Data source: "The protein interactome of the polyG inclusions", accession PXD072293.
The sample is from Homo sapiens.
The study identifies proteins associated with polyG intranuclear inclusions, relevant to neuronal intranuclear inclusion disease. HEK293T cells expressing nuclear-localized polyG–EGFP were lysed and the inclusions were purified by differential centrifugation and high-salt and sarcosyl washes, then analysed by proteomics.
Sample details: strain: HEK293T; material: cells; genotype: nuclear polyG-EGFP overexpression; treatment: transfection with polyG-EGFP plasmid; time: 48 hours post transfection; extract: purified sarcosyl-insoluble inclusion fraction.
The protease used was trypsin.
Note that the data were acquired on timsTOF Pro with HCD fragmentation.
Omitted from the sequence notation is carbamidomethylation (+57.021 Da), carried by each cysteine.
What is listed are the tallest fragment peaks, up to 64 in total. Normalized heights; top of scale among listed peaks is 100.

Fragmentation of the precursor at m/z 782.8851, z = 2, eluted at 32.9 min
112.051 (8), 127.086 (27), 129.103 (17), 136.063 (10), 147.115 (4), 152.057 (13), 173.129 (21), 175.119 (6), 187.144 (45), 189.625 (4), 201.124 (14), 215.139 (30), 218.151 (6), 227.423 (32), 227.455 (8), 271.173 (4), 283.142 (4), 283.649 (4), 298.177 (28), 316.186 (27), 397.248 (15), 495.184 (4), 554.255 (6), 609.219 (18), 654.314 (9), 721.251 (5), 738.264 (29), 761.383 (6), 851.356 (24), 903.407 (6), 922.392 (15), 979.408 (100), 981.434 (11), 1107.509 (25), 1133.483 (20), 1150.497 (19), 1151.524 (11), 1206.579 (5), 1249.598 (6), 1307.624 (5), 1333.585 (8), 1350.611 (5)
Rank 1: TITVK(+43.01)GAIENCCR
Reliability: fairly confident, 90%
Alternatives: -
Chemical formula: C62H109N21O22S2
Calculated monoisotopic mass: 1563.7497 Da
Mass error: +3.8 ppm
Explained intensity: 66%
Protein match: Insulin-like growth factor 2 mRNA-binding protein 1 (IGF2BP1, Q9NZI8)
Residues the ladder does not order: T1-I2
Labelled peaks: 173.129 [int. TV-CO]; 175.119 [y1]; 187.144 [a2]; 201.124 [int. TV]; 215.139 [b2]; 298.177 [b3-H2O]; 316.186 [b3]; 397.248 [b4-H2O]; 495.184 [y3]; 609.219 [y4]; 721.251 [y5-NH3]; 738.264 [y5]; 851.356 [y6]; 922.392 [y7]; 979.408 [y8]; 1133.483 [y9-NH3]; 1150.497 [y9]; 1249.598 [y10]; 1333.585 [y11-NH3]; 1350.611 [y11]